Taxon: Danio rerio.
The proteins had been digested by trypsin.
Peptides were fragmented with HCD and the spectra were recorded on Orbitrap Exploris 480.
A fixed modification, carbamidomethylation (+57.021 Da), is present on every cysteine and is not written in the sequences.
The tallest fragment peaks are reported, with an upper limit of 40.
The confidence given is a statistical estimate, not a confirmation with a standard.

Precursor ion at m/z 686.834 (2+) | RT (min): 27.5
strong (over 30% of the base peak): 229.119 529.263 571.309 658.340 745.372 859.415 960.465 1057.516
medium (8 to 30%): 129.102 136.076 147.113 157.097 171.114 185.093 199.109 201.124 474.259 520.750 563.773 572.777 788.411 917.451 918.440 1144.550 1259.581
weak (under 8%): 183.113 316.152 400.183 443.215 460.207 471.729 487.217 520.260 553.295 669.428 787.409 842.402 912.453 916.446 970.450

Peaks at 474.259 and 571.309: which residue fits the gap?
The step is 97.050; proline (P) has residue mass 97.053 and matches it.

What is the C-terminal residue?
Lysine (K)

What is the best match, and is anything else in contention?
1. LDSPTNSSPPTEK [secure]

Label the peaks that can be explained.
y5 = 571.309 | y10++ = 529.263 | y8 = 859.415 | y7 = 745.372 | b2 = 229.119 | y10 = 1057.516 | y9 = 960.465 | y6 = 658.340 | y11-H2O++ = 563.773 | y11++ = 572.777 | y11 = 1144.550 | y4 = 474.259 | int. PT = 199.109 | a2 = 201.124 | y1 = 147.113 | y12 = 1259.581 | y1-H2O = 129.102 | int. SP-CO = 157.097 | y10-NH3++ = 520.750 | int. SP = 185.093 | int. PT-CO = 171.114 | int. PTNSS = 487.217 | b3 = 316.152 | y10-H2O++ = 520.260 | y5-H2O = 553.295 | int. SPTN = 400.183 | y9-H2O++ = 471.729

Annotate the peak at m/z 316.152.
The ion b3 gives the peak at m/z 316.152; it corresponds to the first 3 residues (LDS), charge 1+.

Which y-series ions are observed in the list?
y1, y4, y5, y6, y7, y8, y9, y10, y11 and y12.

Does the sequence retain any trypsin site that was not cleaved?
No missed sites.